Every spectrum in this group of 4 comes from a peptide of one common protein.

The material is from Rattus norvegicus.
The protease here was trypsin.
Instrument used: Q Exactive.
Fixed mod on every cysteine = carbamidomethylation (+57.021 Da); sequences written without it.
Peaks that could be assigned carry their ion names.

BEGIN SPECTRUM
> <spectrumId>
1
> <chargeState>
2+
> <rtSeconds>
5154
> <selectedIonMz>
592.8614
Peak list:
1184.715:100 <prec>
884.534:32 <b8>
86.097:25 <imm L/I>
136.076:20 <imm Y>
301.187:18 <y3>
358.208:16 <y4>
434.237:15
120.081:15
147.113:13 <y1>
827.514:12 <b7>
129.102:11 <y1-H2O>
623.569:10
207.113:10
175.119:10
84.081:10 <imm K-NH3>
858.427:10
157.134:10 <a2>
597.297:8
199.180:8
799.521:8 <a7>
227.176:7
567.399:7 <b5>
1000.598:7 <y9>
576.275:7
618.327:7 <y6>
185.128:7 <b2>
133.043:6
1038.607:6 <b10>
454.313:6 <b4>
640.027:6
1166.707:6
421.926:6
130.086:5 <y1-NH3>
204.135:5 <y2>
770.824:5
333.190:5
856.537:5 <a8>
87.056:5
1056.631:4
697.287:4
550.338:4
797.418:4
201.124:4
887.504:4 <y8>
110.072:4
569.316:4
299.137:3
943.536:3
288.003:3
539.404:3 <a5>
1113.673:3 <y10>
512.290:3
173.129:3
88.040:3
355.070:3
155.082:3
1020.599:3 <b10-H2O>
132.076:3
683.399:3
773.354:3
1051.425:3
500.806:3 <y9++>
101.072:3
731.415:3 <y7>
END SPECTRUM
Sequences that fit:
* ALLRLPYGPGK - 0.99

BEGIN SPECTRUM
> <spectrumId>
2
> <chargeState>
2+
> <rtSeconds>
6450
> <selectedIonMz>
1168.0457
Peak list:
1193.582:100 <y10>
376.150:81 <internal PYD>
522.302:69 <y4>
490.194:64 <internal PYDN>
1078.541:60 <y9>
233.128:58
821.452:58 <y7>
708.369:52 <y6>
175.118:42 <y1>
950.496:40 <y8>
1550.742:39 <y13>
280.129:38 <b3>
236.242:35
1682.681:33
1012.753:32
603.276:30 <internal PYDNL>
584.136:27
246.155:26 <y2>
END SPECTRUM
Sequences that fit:
* [Gln->pyro-Glu]-QAPYDNLNDKDQELGEYLAR - 0.99

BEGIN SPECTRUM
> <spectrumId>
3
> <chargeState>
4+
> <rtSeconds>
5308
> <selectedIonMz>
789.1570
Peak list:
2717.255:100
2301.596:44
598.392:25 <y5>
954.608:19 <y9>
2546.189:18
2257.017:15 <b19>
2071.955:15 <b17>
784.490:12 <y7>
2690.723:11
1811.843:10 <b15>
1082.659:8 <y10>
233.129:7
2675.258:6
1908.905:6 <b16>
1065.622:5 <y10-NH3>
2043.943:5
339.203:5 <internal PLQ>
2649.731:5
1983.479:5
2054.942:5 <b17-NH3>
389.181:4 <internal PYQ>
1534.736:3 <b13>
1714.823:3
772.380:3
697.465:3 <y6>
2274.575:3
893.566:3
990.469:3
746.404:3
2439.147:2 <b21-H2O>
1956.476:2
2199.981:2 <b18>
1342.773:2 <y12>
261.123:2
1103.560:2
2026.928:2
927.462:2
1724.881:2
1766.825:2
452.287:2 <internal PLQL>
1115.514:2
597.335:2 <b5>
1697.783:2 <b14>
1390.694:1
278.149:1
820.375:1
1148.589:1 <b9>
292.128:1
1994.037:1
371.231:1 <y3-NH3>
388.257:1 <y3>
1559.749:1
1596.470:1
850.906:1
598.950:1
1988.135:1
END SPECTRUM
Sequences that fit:
* LRQQAHREESSPDYNPYQGISVPLQLK - 0.99

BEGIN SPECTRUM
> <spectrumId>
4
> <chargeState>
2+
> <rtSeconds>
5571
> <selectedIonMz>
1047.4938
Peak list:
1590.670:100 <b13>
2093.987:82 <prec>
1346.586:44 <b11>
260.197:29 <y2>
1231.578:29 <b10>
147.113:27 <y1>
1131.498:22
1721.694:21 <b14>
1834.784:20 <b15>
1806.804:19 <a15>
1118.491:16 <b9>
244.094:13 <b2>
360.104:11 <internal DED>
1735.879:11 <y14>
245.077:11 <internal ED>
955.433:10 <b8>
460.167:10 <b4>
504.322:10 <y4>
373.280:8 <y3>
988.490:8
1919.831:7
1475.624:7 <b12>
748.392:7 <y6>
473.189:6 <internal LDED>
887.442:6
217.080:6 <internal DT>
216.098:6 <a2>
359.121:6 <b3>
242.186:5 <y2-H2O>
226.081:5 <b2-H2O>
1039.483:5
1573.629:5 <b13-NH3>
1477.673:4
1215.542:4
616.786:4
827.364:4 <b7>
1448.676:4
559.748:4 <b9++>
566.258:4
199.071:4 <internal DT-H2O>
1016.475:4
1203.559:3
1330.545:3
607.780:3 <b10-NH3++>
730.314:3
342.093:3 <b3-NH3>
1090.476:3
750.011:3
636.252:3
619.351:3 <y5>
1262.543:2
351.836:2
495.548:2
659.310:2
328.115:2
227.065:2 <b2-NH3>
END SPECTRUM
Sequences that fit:
* NEDTPNRQYLDEDMLLK - 0.99

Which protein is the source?
Secretogranin-2 (Scg2, P10362).

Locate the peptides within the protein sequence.
LRQQAHREESSPDYNPYQGISVPLQLK (65-91), ALLRLPYGPGK (464-474), QAPYDNLNDKDQELGEYLAR (493-512), NEDTPNRQYLDEDMLLK (578-594).

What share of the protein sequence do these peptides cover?
That is 75 of 619 residues, so 12%.